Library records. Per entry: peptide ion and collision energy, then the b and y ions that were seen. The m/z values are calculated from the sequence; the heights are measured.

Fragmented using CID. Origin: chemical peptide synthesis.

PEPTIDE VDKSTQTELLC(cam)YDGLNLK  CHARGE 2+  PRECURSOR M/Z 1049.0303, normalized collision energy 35
343.198 3 b3
374.240 7 y3
430.230 5 b4
487.324 2 y4
531.277 5 b5
544.345 62 y5
638.316 1 b11(2+)
659.372 34 y6
719.866 2 y12(2+)
760.384 13 b7
777.361 2 b13(2+)
805.872 4 b14(2+)
822.436 37 y7
862.414 2 b15(2+)
877.935 3 y15(2+)
889.426 21 b8
919.435 4 b16(2+)
941.983 93 y16(2+)
975.977 16 b17(2+)
982.466 100 y8
999.496 11 y17(2+)
1002.510 30 b9
1095.550 76 y9
1115.594 49 b10
1208.634 57 y10
1275.625 19 b11
1337.677 36 y11
1438.725 73 y12
1553.715 60 b13
1566.783 15 y13
1610.737 2 b14
1667.831 21 y14
1723.821 14 b15
1754.863 22 y15
1837.864 5 b16
1950.948 2 b17

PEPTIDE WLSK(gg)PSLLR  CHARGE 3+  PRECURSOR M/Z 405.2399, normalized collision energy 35
175.119 6 y1
201.147 9 y3(2+)
244.663 1 y4(2+)
288.203 19 y2
293.190 100 y5(2+)
300.171 33 b2
315.174 24 b4(2+)
363.700 7 b5(2+)
387.203 12 b3
401.287 3 y3
414.259 5 y6(2+)
457.775 75 y7(2+)
463.758 8 b7(2+)
488.319 24 y4
514.317 21 y8(2+)
520.300 2 b8(2+)
585.372 52 y5
629.341 16 b4

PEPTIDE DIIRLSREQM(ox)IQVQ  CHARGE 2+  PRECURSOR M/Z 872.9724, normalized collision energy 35
342.202 2 b3
374.203 4 y3
487.287 2 y4
492.285 4 b8(2+)
498.303 13 b4
524.266 4 y8(2+)
556.315 12 b9(2+)
567.782 8 y9(2+)
611.388 12 b5
624.324 2 y10(2+)
629.832 17 b10(2+)
634.323 4 y5
686.374 8 b11(2+)
698.420 31 b6
702.375 10 y11(2+)
750.404 35 b12(2+)
758.917 40 y12(2+)
762.381 13 y6
799.938 69 b13(2+)
815.459 98 y13(2+)
854.521 100 b7
983.563 12 b8
1047.525 4 y8
1111.622 4 b9
1134.557 4 y9
1247.641 8 y10

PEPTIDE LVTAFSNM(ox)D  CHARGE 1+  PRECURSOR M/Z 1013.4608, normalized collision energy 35
314.207 2 b3
385.245 1 b4
395.123 11 y3
482.155 35 y4
532.313 15 b5
619.345 9 b6
629.224 73 y5
700.261 50 y6
733.388 20 b7
801.308 100 y7
880.423 68 b8
900.377 3 y8

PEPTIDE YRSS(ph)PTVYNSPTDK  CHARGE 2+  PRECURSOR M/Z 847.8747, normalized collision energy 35
262.140 2 y2
320.172 9 b2
363.187 2 y3
407.204 2 b3
436.189 1 b7(2+)
460.240 14 y4
462.227 2 y8(2+)
512.751 1 y9(2+)
547.272 14 y5
561.277 4 y10(2+)
574.202 11 b4
644.776 4 y11(2+)
661.315 15 y6
671.255 2 b5
717.308 7 b12(2+)
766.343 5 y13(2+)
772.303 11 b6
774.822 16 b13(2+)
824.378 58 y7
871.371 15 b7
923.447 9 y8
1034.434 11 b8
1121.547 100 y10
1148.477 13 b9
1235.509 6 b10
1288.546 1 y11
1332.562 2 b11
1375.578 6 y12
1433.610 1 b12
1548.637 12 b13